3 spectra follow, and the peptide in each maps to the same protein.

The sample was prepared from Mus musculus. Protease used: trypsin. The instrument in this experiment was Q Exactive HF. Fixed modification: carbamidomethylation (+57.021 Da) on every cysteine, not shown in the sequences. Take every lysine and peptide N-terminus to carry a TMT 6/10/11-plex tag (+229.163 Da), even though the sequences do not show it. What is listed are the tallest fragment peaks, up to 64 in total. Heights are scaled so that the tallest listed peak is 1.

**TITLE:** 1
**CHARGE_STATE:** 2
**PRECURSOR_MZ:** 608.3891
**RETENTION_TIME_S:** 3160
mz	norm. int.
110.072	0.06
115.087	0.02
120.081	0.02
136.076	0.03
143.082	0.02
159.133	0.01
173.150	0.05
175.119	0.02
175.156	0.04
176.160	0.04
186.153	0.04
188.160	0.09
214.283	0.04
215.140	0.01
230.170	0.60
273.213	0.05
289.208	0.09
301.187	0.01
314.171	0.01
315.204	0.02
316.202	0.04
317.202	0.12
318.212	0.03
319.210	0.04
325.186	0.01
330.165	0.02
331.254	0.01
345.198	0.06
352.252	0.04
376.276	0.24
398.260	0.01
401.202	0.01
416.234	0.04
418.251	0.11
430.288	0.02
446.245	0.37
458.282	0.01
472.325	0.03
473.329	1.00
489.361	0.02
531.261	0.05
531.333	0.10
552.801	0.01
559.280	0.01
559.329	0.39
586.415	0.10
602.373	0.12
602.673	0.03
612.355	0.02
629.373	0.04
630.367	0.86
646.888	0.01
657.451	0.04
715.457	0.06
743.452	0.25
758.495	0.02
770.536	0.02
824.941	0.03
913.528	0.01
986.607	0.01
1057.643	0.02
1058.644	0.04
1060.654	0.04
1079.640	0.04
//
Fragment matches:
y1: 376.276
y2: 473.329
y3: 586.415
y4: 657.451
y5: 770.536
b1: 317.202
b2: 446.245
b3: 559.329
b4: 630.367
b5: 743.452
b4-H2O: 612.355
a1: 289.208
a2: 418.251
a3: 531.333
a4: 602.373
a5: 715.457
internal-ELA: 314.171
intact tag: 230.170
ID: SELAIPK, 99%

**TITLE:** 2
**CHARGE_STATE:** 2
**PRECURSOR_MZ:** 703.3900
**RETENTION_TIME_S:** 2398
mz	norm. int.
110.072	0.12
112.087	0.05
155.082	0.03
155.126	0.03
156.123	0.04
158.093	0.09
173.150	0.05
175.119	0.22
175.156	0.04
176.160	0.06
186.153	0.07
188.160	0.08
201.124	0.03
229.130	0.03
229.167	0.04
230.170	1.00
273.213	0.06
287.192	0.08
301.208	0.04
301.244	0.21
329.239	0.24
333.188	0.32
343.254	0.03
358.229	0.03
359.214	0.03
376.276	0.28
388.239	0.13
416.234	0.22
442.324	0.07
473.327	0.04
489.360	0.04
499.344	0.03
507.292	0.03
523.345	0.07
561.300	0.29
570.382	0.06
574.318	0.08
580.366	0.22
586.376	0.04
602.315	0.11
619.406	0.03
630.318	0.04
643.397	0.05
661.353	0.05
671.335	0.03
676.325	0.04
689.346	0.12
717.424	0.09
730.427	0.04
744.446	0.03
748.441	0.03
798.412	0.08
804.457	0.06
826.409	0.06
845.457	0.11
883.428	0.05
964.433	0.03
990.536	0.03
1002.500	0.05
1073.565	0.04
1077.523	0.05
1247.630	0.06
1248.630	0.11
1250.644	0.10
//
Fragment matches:
y1: 376.276
y2: 523.345
y3: 580.366
y4: 717.424
y4 2+: 359.214
y5: 804.457
y6: 990.536
b1: 287.192
b2: 416.234
b3: 602.315
b4: 689.346
b5: 826.409
b6: 883.428
b4-H2O: 671.335
a2: 388.239
a3: 574.318
a4: 661.353
a5: 798.412
imm. H: 110.072
intact tag: 230.170
ID: GEWSHGFK, 99%

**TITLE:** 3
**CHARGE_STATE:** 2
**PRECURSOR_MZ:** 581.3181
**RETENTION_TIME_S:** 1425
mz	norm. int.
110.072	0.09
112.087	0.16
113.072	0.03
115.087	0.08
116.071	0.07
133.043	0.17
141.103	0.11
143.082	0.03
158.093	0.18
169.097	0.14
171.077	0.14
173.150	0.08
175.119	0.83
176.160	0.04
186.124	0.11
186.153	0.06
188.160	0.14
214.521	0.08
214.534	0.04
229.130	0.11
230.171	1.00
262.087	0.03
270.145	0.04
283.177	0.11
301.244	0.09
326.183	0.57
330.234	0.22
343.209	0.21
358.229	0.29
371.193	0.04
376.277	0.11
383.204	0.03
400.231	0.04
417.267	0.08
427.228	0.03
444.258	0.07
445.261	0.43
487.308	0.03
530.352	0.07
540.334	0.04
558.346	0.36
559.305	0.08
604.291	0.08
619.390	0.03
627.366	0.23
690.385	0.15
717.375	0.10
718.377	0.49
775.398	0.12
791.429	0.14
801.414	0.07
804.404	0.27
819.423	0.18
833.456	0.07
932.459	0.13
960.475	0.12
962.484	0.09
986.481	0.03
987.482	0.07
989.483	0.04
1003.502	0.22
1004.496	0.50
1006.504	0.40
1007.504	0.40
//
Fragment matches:
y1: 175.119
y3: 343.209
y4: 444.258
y5: 604.291
y6: 717.375
y7: 804.404
b1: 358.229
b2: 445.261
b3: 558.346
b4: 718.377
b5: 819.423
y1-NH3: 158.093
y2-NH3: 229.130
y3-NH3: 326.183
y4-NH3: 427.228
b3-H2O: 540.334
b5-H2O: 801.414
a1: 330.234
a2: 417.267
a3: 530.352
a4: 690.385
a5: 791.429
internal-PA-CO: 141.103
internal-PA: 169.097
internal-CT: 262.087
internal-TPA: 270.145
imm. R-NH3: 112.087
imm. C(cam): 133.043
intact tag: 230.171
ID: QSLCTPAR, 99%

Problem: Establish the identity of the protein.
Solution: Junctophilin-1 (Jph1, Q9ET80).

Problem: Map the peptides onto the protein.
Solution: GEWSHGFK (84-91), QSLCTPAR (98-105), SELAIPK (611-617).

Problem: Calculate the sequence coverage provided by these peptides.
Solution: 23 of its 660 residues (3%).